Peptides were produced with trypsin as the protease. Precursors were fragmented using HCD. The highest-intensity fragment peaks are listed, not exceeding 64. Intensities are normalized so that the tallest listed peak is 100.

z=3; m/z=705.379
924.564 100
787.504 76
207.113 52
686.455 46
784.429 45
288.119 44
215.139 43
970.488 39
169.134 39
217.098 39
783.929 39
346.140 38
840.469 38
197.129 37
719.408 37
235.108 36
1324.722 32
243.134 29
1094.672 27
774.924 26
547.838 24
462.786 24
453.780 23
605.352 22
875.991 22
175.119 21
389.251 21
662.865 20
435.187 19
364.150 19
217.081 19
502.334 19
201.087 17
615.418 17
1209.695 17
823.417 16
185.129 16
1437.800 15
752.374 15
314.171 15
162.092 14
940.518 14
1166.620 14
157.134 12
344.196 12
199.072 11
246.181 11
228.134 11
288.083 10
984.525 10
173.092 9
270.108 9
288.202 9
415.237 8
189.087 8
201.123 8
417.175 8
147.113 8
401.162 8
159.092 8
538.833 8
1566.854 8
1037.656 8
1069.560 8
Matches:
  FSEALELDDGIHTALLTLR: 99%
PTMs: none
Intensity explained: 84%
Bond coverage: 17 of 18
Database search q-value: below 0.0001
Observed mass: 2113.115 Da
Order not fixed by the main ion series: F1-S2
Peaks accounted for: {"y_1": 175.119, "y_2": 288.202, "y_3": 389.251, "y_4": 502.334, "y_5": 615.418, "y_6": 686.455, "y_7": 787.504, "y_8": 924.564, "y_8^2+": 462.786, "y_9": 1037.656, "y_10": 1094.672, "y_10^2+": 547.838, "y_11": 1209.695, "y_11^2+": 605.352, "y_12": 1324.722, "y_12^2+": 662.865, "y_13": 1437.800, "y_13^2+": 719.408, "y_14": 1566.854, "y_14^2+": 783.929, "y_15^2+": 840.469, "y_16^2+": 875.991, "y_17^2+": 940.518, "b_2": 235.108, "b_3": 364.150, "b_4": 435.187, "y_8-H2O^2+": 453.780, "y_10-H2O^2+": 538.833, "y_14-H2O^2+": 774.924, "b_2-H2O": 217.098, "b_3-H2O": 346.140, "b_4-H2O": 417.175, "a_2": 207.113, "AL-CO internal": 157.134, "TA internal": 173.092, "AL internal": 185.129, "SE-CO internal": 189.087, "LT-H2O internal": 197.129, "SE-H2O internal": 199.072, "EA internal": 201.087, "LT internal": 215.139, "SE internal": 217.081, "LE internal": 243.134, "SEA-H2O internal": 270.108, "DDG internal": 288.083, "SEA internal": 288.119, "EAL internal": 314.171, "y_14^2+ isotope": 784.429}